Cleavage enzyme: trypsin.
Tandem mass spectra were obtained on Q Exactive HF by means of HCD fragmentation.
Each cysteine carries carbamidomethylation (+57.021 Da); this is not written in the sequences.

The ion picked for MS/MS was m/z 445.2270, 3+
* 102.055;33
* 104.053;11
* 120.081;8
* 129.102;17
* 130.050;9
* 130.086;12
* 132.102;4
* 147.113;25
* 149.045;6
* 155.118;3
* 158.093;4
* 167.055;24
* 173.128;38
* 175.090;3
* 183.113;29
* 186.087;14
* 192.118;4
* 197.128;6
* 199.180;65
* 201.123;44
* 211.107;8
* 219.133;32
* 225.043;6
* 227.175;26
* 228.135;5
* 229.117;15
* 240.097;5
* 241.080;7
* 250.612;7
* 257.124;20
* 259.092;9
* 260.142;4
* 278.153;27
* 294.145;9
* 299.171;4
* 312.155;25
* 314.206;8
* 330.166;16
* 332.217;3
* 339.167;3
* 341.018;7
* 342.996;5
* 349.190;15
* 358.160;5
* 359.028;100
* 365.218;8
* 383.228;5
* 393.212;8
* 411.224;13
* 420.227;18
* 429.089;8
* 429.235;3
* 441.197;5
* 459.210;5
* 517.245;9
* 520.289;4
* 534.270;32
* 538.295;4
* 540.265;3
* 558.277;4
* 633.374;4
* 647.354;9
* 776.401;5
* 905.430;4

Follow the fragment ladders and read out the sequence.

Converting the precursor at m/z 445.2270 (3+) to neutral mass gives 1332.659 Da.

The y series is read from the C-terminus and starts from water plus a proton (19.018):
y1 147.113: +128.095 = K
y2 278.153: +131.040 = M
y3 349.190: +71.037 = A
y4 420.227: +71.037 = A
y5 534.270: +114.043 = N
y6 647.354: +113.084 = L/I
y7 776.401: +129.047 = E
MH+ exceeds the last y ion by 557.27, corresponding to an unresolved gap

The b ions, taken from the N-terminus, build up from a proton (1.007):
b2 229.117: +228.110 = a gap that fits D + L/I, or E + V, or M + P (order open)
b3 330.166: +101.049 = T
b4 429.235: +99.069 = V
b5 558.277: +129.042 = E

Partial sequence: [228.110 Da]TVEELNAAMK. L = Leu or Ile.

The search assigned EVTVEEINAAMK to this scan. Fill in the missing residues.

Gap 228.110 -> EV (228.111)
Whole peptide: calculated 1332.660 Da, measured 1332.659.

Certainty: near certain, 99%
Matched peaks:
147.113	y1
278.153	y2
349.190	y3
420.227	y4
534.270	y5
647.354	y6
776.401	y7
229.117	b2
330.166	b3
429.235	b4
558.277	b5
129.102	y1-H2O
130.086	y1-NH3
260.142	y2-H2O
517.245	y5-NH3
211.107	b2-H2O
312.155	b3-H2O
411.224	b4-H2O
540.265	b5-H2O
102.055	a1
201.123	a2
257.124	internal-NAA
299.171	internal-INA
358.160	internal-VEE
459.210	internal-TVEE
104.053	Imm-M